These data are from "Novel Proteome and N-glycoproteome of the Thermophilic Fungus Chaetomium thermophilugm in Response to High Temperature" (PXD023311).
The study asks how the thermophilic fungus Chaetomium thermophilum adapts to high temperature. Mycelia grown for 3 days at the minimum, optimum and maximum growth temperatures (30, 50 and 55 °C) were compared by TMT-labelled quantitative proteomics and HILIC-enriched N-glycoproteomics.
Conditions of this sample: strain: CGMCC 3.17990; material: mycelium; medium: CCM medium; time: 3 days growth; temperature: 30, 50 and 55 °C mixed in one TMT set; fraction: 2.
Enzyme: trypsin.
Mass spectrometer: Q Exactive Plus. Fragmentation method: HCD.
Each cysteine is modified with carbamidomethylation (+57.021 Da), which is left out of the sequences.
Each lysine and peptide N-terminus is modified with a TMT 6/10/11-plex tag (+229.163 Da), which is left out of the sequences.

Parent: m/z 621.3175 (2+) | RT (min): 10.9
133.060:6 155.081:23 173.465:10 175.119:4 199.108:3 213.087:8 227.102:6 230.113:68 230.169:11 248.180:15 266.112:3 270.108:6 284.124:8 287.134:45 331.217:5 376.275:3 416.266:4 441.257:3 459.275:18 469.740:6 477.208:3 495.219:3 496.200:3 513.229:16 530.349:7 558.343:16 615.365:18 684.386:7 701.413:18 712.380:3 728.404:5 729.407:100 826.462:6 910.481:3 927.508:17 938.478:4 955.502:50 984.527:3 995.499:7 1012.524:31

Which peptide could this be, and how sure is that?
#1 TQVGNPEGPN | 0.99

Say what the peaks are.
729.41 -> b5, 230.11 -> y2, 955.50 -> b7, 287.13 -> y3, 1012.52 -> b8, 155.08 -> int(GP), 701.41 -> a5, 459.28 -> b2, 615.37 -> b4, 927.51 -> a7, 558.34 -> b3, 513.23 -> y5, 230.17 -> whole tag, 213.09 -> y2-NH3, 284.12 -> int(PEG), 530.35 -> a3, 995.50 -> b8-NH3, 133.06 -> y1, 227.10 -> int(PE), 826.46 -> b6, 270.11 -> y3-NH3, 331.22 -> b1, 938.48 -> b7-NH3, 984.53 -> a8, 496.20 -> y5-NH3, 495.22 -> y5-H2O, 712.38 -> b5-NH3, 266.11 -> int(PEG-H2O), 199.11 -> int(PE-CO)

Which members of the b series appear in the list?
b1, b2, b3, b4, b5, b6, b7 and b8.

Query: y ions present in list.
y1, y2, y3 and y5.

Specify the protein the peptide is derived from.
Fructose-bisphosphate aldolase (CTHT_0050360, G0SD09, Chaetomium thermophilum), residues 291 to 300.